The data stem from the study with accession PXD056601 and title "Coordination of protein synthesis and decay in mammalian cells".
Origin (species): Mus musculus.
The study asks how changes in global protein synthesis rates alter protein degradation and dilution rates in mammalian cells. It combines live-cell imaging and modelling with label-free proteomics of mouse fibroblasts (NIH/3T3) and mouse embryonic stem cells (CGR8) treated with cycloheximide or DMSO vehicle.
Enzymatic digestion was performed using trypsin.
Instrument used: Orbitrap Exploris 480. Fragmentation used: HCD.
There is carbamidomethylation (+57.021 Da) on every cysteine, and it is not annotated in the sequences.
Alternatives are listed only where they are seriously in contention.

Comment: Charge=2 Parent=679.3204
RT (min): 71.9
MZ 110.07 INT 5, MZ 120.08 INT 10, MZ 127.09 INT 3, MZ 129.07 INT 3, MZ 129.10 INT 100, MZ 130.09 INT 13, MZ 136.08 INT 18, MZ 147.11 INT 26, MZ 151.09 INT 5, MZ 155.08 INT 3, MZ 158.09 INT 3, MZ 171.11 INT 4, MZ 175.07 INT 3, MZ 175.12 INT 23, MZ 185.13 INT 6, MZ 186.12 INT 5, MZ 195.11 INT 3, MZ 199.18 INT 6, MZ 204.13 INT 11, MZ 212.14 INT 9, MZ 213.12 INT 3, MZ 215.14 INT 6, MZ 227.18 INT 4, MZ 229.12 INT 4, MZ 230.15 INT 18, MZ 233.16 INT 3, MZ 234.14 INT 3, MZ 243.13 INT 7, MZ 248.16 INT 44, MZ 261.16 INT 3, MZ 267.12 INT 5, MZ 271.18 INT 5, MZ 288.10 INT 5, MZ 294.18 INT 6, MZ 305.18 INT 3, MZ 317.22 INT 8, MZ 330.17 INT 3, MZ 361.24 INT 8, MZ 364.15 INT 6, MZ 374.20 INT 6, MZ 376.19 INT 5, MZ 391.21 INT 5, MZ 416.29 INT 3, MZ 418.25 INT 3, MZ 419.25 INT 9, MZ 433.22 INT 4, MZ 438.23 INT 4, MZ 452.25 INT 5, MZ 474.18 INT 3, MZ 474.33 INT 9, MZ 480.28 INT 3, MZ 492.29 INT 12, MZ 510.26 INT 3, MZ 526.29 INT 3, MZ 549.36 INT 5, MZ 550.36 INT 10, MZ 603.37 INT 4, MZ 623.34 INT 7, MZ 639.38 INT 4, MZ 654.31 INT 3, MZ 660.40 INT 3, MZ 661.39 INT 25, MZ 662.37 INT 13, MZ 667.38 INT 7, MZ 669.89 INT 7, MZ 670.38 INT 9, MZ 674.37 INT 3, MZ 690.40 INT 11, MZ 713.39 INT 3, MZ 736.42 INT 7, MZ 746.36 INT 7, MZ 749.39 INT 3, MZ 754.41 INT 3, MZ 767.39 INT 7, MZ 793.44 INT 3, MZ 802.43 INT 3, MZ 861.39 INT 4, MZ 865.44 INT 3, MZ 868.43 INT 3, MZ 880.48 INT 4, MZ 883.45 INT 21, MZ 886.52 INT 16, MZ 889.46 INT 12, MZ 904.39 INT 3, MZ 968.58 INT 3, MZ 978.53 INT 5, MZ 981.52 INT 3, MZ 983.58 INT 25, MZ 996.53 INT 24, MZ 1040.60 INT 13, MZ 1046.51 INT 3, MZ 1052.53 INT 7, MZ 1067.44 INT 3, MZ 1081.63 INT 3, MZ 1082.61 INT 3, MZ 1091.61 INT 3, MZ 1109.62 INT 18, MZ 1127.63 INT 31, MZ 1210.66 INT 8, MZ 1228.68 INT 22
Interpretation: SSMYSQEEVLGK, probability 90%
Modifications: none; Formula: C57H92N14O22S; Monoisotopic mass: 1356.6231 Da; Precursor mass error: +2.3 ppm; Bond coverage: 9 of 11; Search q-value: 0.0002; Source protein: Nuclear pore complex protein Nup133 (Nup133, Q8R0G9); Organism: Mus musculus; Residues whose order the peaks leave open: none
Annotation: 147.11 y1, 204.13 y2, 317.22 y3, 416.29 y4, 674.37 y6, 802.43 y7, 889.46 y8, 1052.53 y9, 175.07 b2, 129.10 y1-H2O, 130.09 y1-NH3, 186.12 y2-H2O, 288.10 b3-H2O, 136.08 Y immonium